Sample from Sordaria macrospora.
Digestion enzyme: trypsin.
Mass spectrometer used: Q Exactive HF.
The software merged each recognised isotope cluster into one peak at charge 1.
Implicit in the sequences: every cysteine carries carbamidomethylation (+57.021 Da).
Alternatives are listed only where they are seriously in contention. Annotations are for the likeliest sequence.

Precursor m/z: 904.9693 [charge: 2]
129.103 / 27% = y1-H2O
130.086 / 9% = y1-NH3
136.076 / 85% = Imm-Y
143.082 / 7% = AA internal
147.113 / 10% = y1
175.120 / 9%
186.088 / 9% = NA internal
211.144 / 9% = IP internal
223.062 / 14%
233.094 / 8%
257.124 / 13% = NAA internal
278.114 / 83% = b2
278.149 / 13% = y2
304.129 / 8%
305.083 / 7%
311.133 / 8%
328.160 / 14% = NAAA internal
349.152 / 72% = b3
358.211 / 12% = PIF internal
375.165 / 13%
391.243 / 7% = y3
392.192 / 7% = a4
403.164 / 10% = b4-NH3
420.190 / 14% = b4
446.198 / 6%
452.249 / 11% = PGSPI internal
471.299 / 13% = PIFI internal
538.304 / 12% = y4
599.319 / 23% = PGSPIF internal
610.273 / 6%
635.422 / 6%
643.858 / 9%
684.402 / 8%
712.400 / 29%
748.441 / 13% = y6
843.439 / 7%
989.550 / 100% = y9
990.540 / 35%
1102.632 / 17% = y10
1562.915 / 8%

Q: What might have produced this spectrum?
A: YNAAASEIPGSPIFIMK, probability 99%

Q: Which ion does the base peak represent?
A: At m/z 989.550 the ion is y9, which denotes the last 9 residues (PGSPIFIMK), charge 1+.

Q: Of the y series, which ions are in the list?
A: y1, y2, y3, y4, y6, y9 and y10.

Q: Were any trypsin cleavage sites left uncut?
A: None.